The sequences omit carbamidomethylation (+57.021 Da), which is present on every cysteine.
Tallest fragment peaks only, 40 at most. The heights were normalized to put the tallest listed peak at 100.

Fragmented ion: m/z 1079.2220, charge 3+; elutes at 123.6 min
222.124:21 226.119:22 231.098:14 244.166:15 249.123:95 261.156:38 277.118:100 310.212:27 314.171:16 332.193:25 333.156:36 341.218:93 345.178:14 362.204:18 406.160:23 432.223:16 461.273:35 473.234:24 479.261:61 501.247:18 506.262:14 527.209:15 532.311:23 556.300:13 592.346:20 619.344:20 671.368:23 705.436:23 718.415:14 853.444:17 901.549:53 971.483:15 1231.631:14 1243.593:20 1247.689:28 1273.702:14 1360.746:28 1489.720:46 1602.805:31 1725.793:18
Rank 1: FEETGQELAELLEEEKLSCVPVLIFANK
Probability: 90%
Formula: C145H231N33O48S; Share of listed intensity explained: 54%; Bond coverage: 11 of 27; Protein match: ADP-ribosylation factor-like protein 3 (ARL3, P36405); Species: Homo sapiens
Peak assignments:
222.124 21 none
226.119 22 none
231.098 14 int. ET
244.166 15 none
249.123 95 a2
261.156 38 y2
277.118 100 b2
310.212 27 int. PVL
314.171 16 int. ELA
332.193 25 y3
333.156 36 int. FAN
341.218 93 none
345.178 14 none
362.204 18 none
406.160 23 b3
432.223 16 none
461.273 35 none
473.234 24 none
479.261 61 y4
501.247 18 none
506.262 14 none
527.209 15 none
532.311 23 none
556.300 13 none
592.346 20 y5
619.344 20 none
671.368 23 none
705.436 23 y6
718.415 14 none
853.444 17 none
901.549 53 y8
971.483 15 none
1231.631 14 none
1243.593 20 none
1247.689 28 y11
1273.702 14 none
1360.746 28 y12
1489.720 46 b13
1602.805 31 none
1725.793 18 none

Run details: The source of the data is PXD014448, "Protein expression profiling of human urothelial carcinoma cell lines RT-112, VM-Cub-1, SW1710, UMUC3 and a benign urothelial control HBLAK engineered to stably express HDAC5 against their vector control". The biological source of the sample is Homo sapiens. Experimental condition: strain: UM-UC-3; material: cultured cells; genotype: empty vector control; health: urothelial carcinoma; medium: DMEM GlutaMAX with 10% fetal calf serum. Proteins were subjected to digestion with trypsin. Tandem mass spectra were obtained on Q Exactive by means of HCD fragmentation.